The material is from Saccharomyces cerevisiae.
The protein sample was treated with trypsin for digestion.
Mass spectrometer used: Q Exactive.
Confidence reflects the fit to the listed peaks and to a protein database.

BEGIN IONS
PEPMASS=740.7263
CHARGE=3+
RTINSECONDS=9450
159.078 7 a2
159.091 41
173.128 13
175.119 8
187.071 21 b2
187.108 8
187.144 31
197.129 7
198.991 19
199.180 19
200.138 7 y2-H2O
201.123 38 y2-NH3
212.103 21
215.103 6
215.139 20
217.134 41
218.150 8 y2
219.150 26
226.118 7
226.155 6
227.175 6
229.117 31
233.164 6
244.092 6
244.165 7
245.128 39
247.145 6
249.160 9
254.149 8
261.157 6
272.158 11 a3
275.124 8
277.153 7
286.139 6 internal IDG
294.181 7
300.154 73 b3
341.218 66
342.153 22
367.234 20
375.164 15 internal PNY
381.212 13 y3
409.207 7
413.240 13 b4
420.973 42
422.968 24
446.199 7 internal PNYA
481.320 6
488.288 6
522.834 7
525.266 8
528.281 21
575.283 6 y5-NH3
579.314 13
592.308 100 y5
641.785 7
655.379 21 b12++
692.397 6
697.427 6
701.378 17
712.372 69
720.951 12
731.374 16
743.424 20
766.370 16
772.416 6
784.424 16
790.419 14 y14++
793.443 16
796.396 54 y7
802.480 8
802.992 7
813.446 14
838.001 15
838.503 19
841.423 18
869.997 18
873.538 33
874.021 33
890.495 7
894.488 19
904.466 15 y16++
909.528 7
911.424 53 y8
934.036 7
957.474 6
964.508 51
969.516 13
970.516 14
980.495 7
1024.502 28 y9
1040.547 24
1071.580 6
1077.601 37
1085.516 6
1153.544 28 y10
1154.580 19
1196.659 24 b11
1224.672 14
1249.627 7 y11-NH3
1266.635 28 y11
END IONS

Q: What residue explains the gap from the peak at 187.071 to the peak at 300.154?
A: Subtraction gives 113.083, which matches the residue mass of leucine or isoleucine (L/I) (113.084).

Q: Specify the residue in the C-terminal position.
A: Lysine [K].

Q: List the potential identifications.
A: {"ADLIDLANKLEIDGFPNYAK": "firm"}
Further peaks fit a co-eluting peptide: FVEDKFNPSFITTIGIDFK (3+, m/z 740.05): b2 247.145, y2 294.181, y3 409.207, y5 579.314, y6 692.397, y7 793.443, y8 894.488